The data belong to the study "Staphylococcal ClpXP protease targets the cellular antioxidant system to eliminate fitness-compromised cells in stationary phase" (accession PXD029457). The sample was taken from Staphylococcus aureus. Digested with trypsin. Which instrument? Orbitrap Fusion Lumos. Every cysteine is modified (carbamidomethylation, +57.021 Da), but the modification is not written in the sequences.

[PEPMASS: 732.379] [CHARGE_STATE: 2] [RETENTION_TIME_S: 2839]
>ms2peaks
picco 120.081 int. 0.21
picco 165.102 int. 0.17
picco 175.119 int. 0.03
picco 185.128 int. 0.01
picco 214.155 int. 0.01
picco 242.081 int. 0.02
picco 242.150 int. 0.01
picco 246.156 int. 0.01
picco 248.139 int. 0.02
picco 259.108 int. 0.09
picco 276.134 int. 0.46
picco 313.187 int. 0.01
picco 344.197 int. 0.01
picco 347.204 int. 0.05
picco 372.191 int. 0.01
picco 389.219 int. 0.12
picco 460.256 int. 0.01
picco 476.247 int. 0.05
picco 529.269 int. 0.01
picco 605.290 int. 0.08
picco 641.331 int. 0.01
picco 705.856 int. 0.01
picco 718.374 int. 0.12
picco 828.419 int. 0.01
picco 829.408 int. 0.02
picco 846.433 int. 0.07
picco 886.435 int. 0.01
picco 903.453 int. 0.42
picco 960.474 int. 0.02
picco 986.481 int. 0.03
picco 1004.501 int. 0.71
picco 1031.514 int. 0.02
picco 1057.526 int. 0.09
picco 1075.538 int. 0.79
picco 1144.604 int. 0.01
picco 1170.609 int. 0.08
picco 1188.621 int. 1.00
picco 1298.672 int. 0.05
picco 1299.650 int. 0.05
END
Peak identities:
y1 +R: 175.12
y2 +A: 246.16
y3 +T: 347.20
y4 +E: 476.25
y5 +E: 605.29
y6 +L: 718.37
y7 +Q: 846.43
y8 +G: 903.45
y9 +T: 1004.50
y10 +A: 1075.54
y11 +L: 1188.62
b2 +FQ: 276.13
b3 +L: 389.22
b4 +A: 460.26
y7-H2O: 828.42
y7-NH3: 829.41
y8-NH3: 886.44
y10-H2O: 1057.53
y10-H2O^2: 529.27
y11-H2O: 1170.61
y12-H2O: 1298.67
y12-NH3: 1299.65
b2-NH3: 259.11
b3-NH3: 372.19
a2: 248.14
int(LA): 185.13
int(QL-CO): 214.16
int(QL): 242.15
int(QLA): 313.19
imm F: 120.08
Best candidate: FQLATGQLEETAR
Reliability: confident, 99%
Modifications: none; Formula: C63H102N18O22; Intensity explained: 94%; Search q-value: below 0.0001; Protein match: Large ribosomal subunit protein uL29 (rpmC, P66172); Residues: 30-42; Protein's organism: Staphylococcus aureus; Observed mass: 1462.743 Da